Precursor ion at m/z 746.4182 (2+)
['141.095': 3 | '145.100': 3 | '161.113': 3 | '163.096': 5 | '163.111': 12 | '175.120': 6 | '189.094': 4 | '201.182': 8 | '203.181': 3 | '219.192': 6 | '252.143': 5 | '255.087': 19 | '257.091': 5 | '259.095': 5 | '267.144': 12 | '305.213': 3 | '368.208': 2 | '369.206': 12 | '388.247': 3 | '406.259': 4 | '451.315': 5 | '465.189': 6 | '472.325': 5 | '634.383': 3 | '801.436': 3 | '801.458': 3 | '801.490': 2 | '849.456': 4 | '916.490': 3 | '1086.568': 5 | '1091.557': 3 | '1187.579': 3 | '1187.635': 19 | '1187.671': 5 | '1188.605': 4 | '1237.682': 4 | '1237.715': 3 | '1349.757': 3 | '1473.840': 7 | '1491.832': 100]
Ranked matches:
1. (+304.21)-TGIDEAEALIR (confidence 90%)
Mods: an iTRAQ 8-plex tag on the N-terminus | Calculated mass: 1490.8247 Da | Matched intensity: 43% | Backbone bonds with an ion: 6 of 10 | Measured neutral mass: 1490.822 Da | Order not fixed by the main ion series: G2-I3, E5-E7
Ions assigned: [(1491.832, "p"), (175.120, "y_1"), (1086.568, "y_10"), (472.325, "y_4"), (406.259, "b_1"), (801.436, "y_7"), (916.490, "y_8"), (1091.557, "b_8"), (305.213, "cleaved tag")]

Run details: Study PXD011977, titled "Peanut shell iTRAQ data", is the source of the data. Sample species: Arachis hypogaea. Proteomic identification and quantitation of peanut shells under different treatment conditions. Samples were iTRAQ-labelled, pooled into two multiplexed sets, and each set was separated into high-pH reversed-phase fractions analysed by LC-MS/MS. Recorded for this sample: run type: fraction series; material: shell; extract: high-pH reversed-phase peptide fraction; itraq channels: mixed treatment conditions. For digestion, trypsin was used. The experiment used TripleTOF 5600 as its mass spectrometer.